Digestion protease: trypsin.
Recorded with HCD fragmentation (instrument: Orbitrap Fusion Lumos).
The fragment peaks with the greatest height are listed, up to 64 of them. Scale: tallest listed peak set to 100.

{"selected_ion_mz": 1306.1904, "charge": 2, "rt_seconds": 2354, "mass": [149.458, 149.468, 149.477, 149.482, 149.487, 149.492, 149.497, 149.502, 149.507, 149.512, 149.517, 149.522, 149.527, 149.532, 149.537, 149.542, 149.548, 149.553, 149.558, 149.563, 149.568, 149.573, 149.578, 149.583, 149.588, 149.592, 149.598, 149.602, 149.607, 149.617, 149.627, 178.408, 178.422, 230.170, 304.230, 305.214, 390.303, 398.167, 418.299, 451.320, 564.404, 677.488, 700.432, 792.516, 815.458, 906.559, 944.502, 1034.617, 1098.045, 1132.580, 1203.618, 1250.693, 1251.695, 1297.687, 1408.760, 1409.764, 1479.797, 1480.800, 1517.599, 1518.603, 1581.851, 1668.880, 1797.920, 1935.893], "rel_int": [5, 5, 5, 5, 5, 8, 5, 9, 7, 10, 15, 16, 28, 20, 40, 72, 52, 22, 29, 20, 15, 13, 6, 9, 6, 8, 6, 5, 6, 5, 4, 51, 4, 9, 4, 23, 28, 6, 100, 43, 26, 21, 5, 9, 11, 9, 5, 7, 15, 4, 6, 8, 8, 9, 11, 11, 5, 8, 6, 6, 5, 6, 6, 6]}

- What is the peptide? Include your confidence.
  1) [TMTpro]-LPGQDESTAGTSEQNDILK[TMTpro] (firm, 99%)

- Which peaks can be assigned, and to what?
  {"305.214": "cleaved tag", "390.303": "a1", "398.167": "internal PGQD", "418.299": "b1", "451.320": "y1", "564.404": "y2", "677.488": "y3", "700.432": "b4", "792.516": "y4", "815.458": "b5", "906.559": "y5", "944.502": "b6", "1034.617": "y6", "1132.580": "b8", "1203.618": "b9", "1250.693": "y8", "1251.695": "y8 isotope", "1297.687": "p-17(2+)", "1408.760": "y10", "1409.764": "y10 isotope", "1479.797": "y11", "1480.800": "y11 isotope"}

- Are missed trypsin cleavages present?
  None were missed.

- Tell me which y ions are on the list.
  y1, y2, y3, y4, y5, y6, y8, y10 and y11.

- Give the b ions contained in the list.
  b1, b4, b5, b6, b8 and b9.

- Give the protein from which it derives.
  Protein PRRC2C (PRRC2C, Q9Y520), residues 197 to 215.